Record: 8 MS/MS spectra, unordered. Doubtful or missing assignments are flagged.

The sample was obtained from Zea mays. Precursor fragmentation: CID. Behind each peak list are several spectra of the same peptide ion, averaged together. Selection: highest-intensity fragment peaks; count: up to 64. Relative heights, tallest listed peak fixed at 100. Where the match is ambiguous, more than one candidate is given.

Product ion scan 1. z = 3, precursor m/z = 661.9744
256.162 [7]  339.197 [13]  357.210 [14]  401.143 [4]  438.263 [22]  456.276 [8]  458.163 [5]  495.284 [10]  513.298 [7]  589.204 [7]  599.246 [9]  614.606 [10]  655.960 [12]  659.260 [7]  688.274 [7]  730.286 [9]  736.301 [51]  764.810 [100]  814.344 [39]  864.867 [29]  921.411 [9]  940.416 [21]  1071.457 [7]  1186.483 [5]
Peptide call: AALTVGPGMDMPIMHDGDR (prob. 99%)
Annotated peaks:
256.162 [7] [b3]  339.197 [13] [b4-H2O]  357.210 [14] [b4]  401.143 [4] [internal PGMD]  438.263 [22] [b5-H2O]  456.276 [8] [b5]  458.163 [5] [unknown]  495.284 [10] [b6-H2O]  513.298 [7] [b6]  589.204 [7] [unknown]  599.246 [9] [y5]  614.606 [10] [y17^3]  655.960 [12] [prec-H2O^3]  659.260 [7] [y11^2]  688.274 [7] [unknown]  730.286 [9] [y6]  736.301 [51] [y13^2]  764.810 [100] [y14^2]  814.344 [39] [y15^2]  864.867 [29] [y16^2]  921.411 [9] [y17^2]  940.416 [21] [y8]  1071.457 [7] [y9]  1186.483 [5] [y10]

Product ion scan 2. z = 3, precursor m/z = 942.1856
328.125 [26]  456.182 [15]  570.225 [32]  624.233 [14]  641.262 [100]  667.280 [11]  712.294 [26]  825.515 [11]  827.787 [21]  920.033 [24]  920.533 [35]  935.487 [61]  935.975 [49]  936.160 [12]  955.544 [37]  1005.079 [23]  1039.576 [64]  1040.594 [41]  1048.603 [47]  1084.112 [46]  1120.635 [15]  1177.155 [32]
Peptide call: C(cam)ALQNAASVAGMVLTTQAIVVEKPKPK (prob. 60%)
Annotated peaks:
328.125 [26] [unknown]  456.182 [15] [b4-NH3]  570.225 [32] [b5-NH3]  624.233 [14] [unknown]  641.262 [100] [b6-NH3]  667.280 [11] [unknown]  712.294 [26] [b7-NH3]  825.515 [11] [y7]  827.787 [21] [unknown]  920.033 [24] [y17^2]  920.533 [35] [y17^2 13C]  935.487 [61] [unknown]  935.975 [49] [unknown]  936.160 [12] [prec-H2O^3]  955.544 [37] [y18^2]  1005.079 [23] [y19^2]  1039.576 [64] [y20-H2O^2]  1040.594 [41] [unknown]  1048.603 [47] [y20^2]  1084.112 [46] [y21^2]  1120.635 [15] [unknown]  1177.155 [32] [unknown]

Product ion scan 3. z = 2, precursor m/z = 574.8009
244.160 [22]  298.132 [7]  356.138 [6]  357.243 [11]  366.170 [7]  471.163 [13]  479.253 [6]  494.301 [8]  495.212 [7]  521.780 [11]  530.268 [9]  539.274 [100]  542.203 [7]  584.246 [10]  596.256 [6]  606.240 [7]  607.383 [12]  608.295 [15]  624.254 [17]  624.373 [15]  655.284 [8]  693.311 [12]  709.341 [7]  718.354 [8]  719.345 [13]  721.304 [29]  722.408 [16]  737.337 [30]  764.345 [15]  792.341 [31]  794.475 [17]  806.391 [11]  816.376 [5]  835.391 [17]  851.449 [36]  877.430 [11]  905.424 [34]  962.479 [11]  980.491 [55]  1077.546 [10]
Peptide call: APEEDLHLPK (prob. 99%)
Annotated peaks:
244.160 [22] [y2]  298.132 [7] [b3]  356.138 [6] [internal PEE]  357.243 [11] [y3]  366.170 [7] [internal DLH]  471.163 [13] [internal PEED]  479.253 [6] [internal DLHL]  494.301 [8] [y4]  495.212 [7] [internal EDLH]  521.780 [11] [unknown]  530.268 [9] [y9-H2O^2]  539.274 [100] [y9^2]  542.203 [7] [b5]  584.246 [10] [internal PEEDL]  596.256 [6] [unknown]  606.240 [7] [unknown]  607.383 [12] [y5]  608.295 [15] [unknown]  624.254 [17] [unknown]  624.373 [15] [unknown]  655.284 [8] [b6]  693.311 [12] [unknown]  709.341 [7] [unknown]  718.354 [8] [unknown]  719.345 [13] [unknown]  721.304 [29] [internal PEEDLH]  722.408 [16] [y6]  737.337 [30] [unknown]  764.345 [15] [a7]  792.341 [31] [b7]  794.475 [17] [unknown]  806.391 [11] [unknown]  816.376 [5] [unknown]  835.391 [17] [unknown]  851.449 [36] [y7]  877.430 [11] [a8]  905.424 [34] [b8]  962.479 [11] [y8-H2O]  980.491 [55] [y8]  1077.546 [10] [y9]

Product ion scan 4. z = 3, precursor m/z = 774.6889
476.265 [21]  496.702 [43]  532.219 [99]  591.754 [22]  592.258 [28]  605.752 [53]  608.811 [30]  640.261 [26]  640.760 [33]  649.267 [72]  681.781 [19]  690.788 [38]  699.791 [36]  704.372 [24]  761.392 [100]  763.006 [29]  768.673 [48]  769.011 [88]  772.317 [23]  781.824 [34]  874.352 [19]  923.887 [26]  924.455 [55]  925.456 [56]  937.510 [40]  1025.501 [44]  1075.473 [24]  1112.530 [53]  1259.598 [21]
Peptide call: ATDDHSLHN(deam)AFSTYGEVLESK (prob. 99%)
Annotated peaks:
476.265 [21] [y4]  496.702 [43] [b9^2]  532.219 [99] [b10^2]  591.754 [22] [unknown]  592.258 [28] [unknown]  605.752 [53] [b11^2]  608.811 [30] [unknown]  640.261 [26] [b12-H2O^2]  640.760 [33] [b12-NH3^2]  649.267 [72] [b12^2]  681.781 [19] [unknown]  690.788 [38] [b13-H2O^2]  699.791 [36] [b13^2]  704.372 [24] [y6]  761.392 [100] [y7]  763.006 [29] [unknown]  768.673 [48] [prec-H2O^3]  769.011 [88] [prec-NH3^3]  772.317 [23] [b14-H2O^2]  781.824 [34] [unknown]  874.352 [19] [b16^2]  923.887 [26] [b17^2]  924.455 [55] [y8]  925.456 [56] [y8 13C]  937.510 [40] [unknown]  1025.501 [44] [y9]  1075.473 [24] [y19^2]  1112.530 [53] [y10]  1259.598 [21] [y11]

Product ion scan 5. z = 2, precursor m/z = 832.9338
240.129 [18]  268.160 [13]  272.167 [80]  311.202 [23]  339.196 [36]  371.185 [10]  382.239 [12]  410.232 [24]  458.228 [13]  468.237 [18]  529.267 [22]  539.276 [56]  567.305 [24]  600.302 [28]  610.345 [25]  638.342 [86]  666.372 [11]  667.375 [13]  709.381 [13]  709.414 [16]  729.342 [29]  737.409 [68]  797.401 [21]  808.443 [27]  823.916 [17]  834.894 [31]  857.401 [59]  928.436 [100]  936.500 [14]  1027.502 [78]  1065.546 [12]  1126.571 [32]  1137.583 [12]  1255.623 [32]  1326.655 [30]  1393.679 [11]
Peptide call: APAVAEVVAQEAAADPR (prob. 99%)
Annotated peaks:
240.129 [18] [b3]  268.160 [13] [internal PAV]  272.167 [80] [y2]  311.202 [23] [a4]  339.196 [36] [b4]  371.185 [10] [internal AVAE]  382.239 [12] [a5]  410.232 [24] [b5]  458.228 [13] [y4]  468.237 [18] [internal PAVAE]  529.267 [22] [y5]  539.276 [56] [b6]  567.305 [24] [internal PAVAEV]  600.302 [28] [y6]  610.345 [25] [a7]  638.342 [86] [b7]  666.372 [11] [unknown]  667.375 [13] [unknown]  709.381 [13] [unknown]  709.414 [16] [a8]  729.342 [29] [y7]  737.409 [68] [b8]  797.401 [21] [y16^2]  808.443 [27] [b9]  823.916 [17] [prec-H2O^2]  834.894 [31] [unknown]  857.401 [59] [y8]  928.436 [100] [y9]  936.500 [14] [b10]  1027.502 [78] [y10]  1065.546 [12] [b11]  1126.571 [32] [y11]  1137.583 [12] [unknown]  1255.623 [32] [y12]  1326.655 [30] [y13]  1393.679 [11] [b15]

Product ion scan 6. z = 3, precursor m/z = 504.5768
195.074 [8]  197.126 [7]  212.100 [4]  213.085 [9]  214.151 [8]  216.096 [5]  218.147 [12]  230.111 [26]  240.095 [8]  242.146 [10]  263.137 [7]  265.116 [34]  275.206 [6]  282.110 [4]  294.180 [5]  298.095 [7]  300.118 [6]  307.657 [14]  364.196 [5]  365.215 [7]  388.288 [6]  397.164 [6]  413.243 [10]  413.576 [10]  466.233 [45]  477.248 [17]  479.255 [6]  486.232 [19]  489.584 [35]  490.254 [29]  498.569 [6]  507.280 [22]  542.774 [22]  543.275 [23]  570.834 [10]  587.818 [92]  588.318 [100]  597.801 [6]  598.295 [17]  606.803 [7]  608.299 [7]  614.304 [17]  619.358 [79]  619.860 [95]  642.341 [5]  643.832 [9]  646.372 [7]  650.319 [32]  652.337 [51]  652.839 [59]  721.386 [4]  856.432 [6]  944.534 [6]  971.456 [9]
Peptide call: DPSQLDELHC(cam)VAK (prob. 99%)
Annotated peaks:
195.074 [8] [b2-H2O]  197.126 [7] [unknown]  212.100 [4] [unknown]  213.085 [9] [b2]  214.151 [8] [unknown]  216.096 [5] [unknown]  218.147 [12] [y2]  230.111 [26] [unknown]  240.095 [8] [unknown]  242.146 [10] [unknown]  263.137 [7] [unknown]  265.116 [34] [unknown]  275.206 [6] [unknown]  282.110 [4] [b3-H2O]  294.180 [5] [unknown]  298.095 [7] [unknown]  300.118 [6] [b3]  307.657 [14] [y5^2]  364.196 [5] [y6^2]  365.215 [7] [unknown]  388.288 [6] [unknown]  397.164 [6] [internal HC(cam)V]  413.243 [10] [unknown]  413.576 [10] [unknown]  466.233 [45] [y12^3]  477.248 [17] [y4]  479.255 [6] [unknown]  486.232 [19] [y8^2]  489.584 [35] [unknown]  490.254 [29] [unknown]  498.569 [6] [prec-H2O^3]  507.280 [22] [unknown]  542.774 [22] [y9^2]  543.275 [23] [y9^2 13C]  570.834 [10] [unknown]  587.818 [92] [unknown]  588.318 [100] [unknown]  597.801 [6] [y10-H2O^2]  598.295 [17] [y10-NH3^2]  606.803 [7] [y10^2]  608.299 [7] [unknown]  614.304 [17] [y5]  619.358 [79] [unknown]  619.860 [95] [unknown]  642.341 [5] [unknown]  643.832 [9] [unknown]  646.372 [7] [unknown]  650.319 [32] [y11^2]  652.337 [51] [unknown]  652.839 [59] [unknown]  721.386 [4] [unknown]  856.432 [6] [y7]  944.534 [6] [unknown]  971.456 [9] [y8]

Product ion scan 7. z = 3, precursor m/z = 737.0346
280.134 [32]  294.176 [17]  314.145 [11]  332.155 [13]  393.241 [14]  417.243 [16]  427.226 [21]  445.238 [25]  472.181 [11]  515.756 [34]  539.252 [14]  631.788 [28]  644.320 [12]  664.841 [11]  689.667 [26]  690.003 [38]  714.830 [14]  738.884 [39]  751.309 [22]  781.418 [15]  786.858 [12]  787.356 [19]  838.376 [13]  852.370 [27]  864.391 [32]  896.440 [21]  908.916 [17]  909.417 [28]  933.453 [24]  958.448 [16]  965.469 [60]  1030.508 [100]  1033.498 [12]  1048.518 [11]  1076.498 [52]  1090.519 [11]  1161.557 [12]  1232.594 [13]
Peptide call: AAHPEMNLLAAGHDSGMIVFK (prob. 99%)
Annotated peaks:
280.134 [32] [b3]  294.176 [17] [y2]  314.145 [11] [unknown]  332.155 [13] [unknown]  393.241 [14] [y3]  417.243 [16] [unknown]  427.226 [21] [unknown]  445.238 [25] [unknown]  472.181 [11] [internal PEMN]  515.756 [34] [b10-H2O^2]  539.252 [14] [unknown]  631.788 [28] [unknown]  644.320 [12] [unknown]  664.841 [11] [unknown]  689.667 [26] [y19^3]  690.003 [38] [y19^3 13C]  714.830 [14] [b14^2]  738.884 [39] [unknown]  751.309 [22] [b7]  781.418 [15] [y7]  786.858 [12] [b16^2]  787.356 [19] [b16^2 13C]  838.376 [13] [unknown]  852.370 [27] [b17^2]  864.391 [32] [b8]  896.440 [21] [y8]  908.916 [17] [b18^2]  909.417 [28] [b18^2 13C]  933.453 [24] [unknown]  958.448 [16] [b19^2]  965.469 [60] [y18^2]  1030.508 [100] [b10-H2O]  1033.498 [12] [y9]  1048.518 [11] [b10]  1076.498 [52] [unknown]  1090.519 [11] [y10]  1161.557 [12] [y11]  1232.594 [13] [y12]

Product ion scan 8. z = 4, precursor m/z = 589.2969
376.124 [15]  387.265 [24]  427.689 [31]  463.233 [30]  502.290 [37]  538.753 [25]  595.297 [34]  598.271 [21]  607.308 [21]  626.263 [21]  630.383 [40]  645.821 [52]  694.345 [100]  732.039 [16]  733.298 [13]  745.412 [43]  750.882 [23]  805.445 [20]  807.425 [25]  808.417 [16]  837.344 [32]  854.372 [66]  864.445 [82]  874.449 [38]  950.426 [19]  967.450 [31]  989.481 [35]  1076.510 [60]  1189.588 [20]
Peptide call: C(cam)SQIHIDLPTLSDEDKDVIR (prob. 99%)
Annotated peaks:
376.124 [15] [b3]  387.265 [24] [y3]  427.689 [31] [b7^2]  463.233 [30] [y12^3]  502.290 [37] [y4]  538.753 [25] [y9^2]  595.297 [34] [y10^2]  598.271 [21] [a5]  607.308 [21] [unknown]  626.263 [21] [b5]  630.383 [40] [y5]  645.821 [52] [y11^2]  694.345 [100] [y12^2]  732.039 [16] [y19^3]  733.298 [13] [unknown]  745.412 [43] [y6]  750.882 [23] [y13^2]  805.445 [20] [unknown]  807.425 [25] [unknown]  808.417 [16] [unknown]  837.344 [32] [b7-NH3]  854.372 [66] [b7]  864.445 [82] [unknown]  874.449 [38] [y7]  950.426 [19] [b8-NH3]  967.450 [31] [b8]  989.481 [35] [y8]  1076.510 [60] [y9]  1189.588 [20] [y10]